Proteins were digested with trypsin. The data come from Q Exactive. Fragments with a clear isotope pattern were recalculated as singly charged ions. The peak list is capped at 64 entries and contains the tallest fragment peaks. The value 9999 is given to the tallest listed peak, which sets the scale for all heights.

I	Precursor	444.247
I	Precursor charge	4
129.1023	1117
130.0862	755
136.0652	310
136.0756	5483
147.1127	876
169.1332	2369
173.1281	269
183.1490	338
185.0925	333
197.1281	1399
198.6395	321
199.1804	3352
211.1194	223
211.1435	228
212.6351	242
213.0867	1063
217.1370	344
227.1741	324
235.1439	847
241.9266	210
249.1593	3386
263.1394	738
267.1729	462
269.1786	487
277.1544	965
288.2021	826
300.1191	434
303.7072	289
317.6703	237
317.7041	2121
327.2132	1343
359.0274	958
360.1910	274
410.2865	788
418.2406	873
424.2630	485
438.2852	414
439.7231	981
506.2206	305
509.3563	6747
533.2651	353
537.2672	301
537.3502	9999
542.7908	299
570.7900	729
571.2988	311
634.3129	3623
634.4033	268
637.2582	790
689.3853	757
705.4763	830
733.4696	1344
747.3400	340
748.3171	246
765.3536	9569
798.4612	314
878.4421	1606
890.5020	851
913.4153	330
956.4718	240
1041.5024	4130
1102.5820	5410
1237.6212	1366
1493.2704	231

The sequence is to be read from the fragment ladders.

The neutral mass of the precursor (m/z 444.247, 4+) is 1772.959 Da.

From a start of water plus a proton (19.018), the y ions read from the C-terminal end:
y1 147.1127: +128.0949 = K
y3 418.2406: +271.1279 = a gap consistent with D + R
y4 533.2651: +115.0245 = D
y5 634.3129: +101.0478 = T
y6 765.3536: +131.0407 = M
y7 878.4421: +113.0885 = L/I
y8 1041.5024: +163.0603 = Y
y10 1237.6212: +196.1188 = a gap consistent with P + V
Gap from the last y ion to MH+: 536.34 = a gap, not read here

b series | from N-terminus | start H+ (1.007):
b 327.2132: +326.2059 = a gap, not read here
b 424.2630: +97.0498 = P
b 537.3502: +113.0872 = L/I
b 634.4033: +97.0531 = P
b 733.4696: +99.0663 = V

The steps fix <326.2059>PLPVYLMTD<271.1279>K, where a mass stands for residues that they leave open. I and L are not distinguished.

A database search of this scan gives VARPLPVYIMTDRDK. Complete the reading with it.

326.2059: VAR, 326.207 by calculation
271.1279: RD, 271.128 by calculation
Whole peptide: calculated 1772.961 Da, measured 1772.959.

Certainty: 99%
Peak annotations:
129.10  y1-H2O
130.09  y1-NH3
136.08  imm. Y
147.11  y1
169.13  internal-PV-CO
183.15  internal-PL-CO
197.13  internal-PV
211.14  internal-PL
212.64  b4++
235.14  internal-VY-CO
249.16  internal-YI-CO
263.14  internal-VY
269.18  b5++
277.15  internal-YI
317.70  b6++
327.21  b3
360.19  internal-PVY
418.24  y3
424.26  b4
439.72  y7++
509.36  a5
533.27  y4
537.35  b5
570.79  y9++
634.31  y5
634.40  b6
705.48  a7
733.47  b7
747.34  y6-H2O
765.35  y6
878.44  y7
1041.50  y8
1237.62  y10